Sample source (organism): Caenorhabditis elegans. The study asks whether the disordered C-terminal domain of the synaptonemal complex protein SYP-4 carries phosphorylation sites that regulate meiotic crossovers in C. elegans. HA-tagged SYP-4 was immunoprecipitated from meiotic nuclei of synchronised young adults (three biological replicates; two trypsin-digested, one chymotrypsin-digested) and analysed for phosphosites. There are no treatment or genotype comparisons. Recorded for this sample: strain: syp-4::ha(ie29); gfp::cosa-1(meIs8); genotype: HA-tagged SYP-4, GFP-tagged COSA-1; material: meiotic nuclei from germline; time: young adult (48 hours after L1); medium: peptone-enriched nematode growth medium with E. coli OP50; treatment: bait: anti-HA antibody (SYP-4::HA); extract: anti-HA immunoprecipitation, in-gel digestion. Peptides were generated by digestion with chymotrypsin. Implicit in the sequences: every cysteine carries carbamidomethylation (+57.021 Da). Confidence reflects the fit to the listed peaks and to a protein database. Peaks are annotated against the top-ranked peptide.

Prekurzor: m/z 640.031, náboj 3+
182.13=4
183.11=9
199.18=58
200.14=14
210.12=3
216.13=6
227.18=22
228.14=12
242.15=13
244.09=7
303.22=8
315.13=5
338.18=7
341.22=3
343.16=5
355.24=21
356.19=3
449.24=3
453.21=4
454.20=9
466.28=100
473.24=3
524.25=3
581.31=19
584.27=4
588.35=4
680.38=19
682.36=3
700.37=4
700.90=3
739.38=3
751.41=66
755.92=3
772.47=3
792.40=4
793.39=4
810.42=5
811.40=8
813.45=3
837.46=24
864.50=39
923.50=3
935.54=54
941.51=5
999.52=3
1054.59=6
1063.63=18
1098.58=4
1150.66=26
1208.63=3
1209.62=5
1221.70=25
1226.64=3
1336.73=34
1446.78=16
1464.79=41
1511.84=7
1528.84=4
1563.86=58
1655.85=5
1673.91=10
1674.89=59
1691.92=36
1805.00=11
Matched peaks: 338.18 is y_2+, 466.28 is y_3+, 581.31 is y_4+, 680.38 is y_5+, 751.41 is y_6+, 864.50 is y_7+, 935.54 is y_8+, 1063.63 is y_9+, 1150.66 is y_10+, 1221.70 is y_11+, 1336.73 is y_12+, 1464.79 is y_13+, 1563.86 is y_14+, 1691.92 is y_15+, 1805.00 is y_16+, 227.18 is b_2+, 355.24 is b_3+, 1054.59 is b_10+, 1446.78 is y_13-H2O+, 1673.91 is y_15-H2O+, 1674.89 is y_15-NH3+, 837.46 is b_8-H2O+, 199.18 is a_2+, 200.14 is int KA, 216.13 is int SK, 228.14 is int QV, 242.15 is int LQ, 244.09 is int QD, 315.13 is int QDA, 341.22 is int LQV, 343.16 is int VQD, 356.19 is int QVQ
Proposed sequence: LLQVQDASKAIAVDKRY
Match confidence: firm, 99%
Modifications: none
Elemental formula: C85H144N24O26
Calculated mass: 1917.0684 Da
Observed mass: 1917.071 Da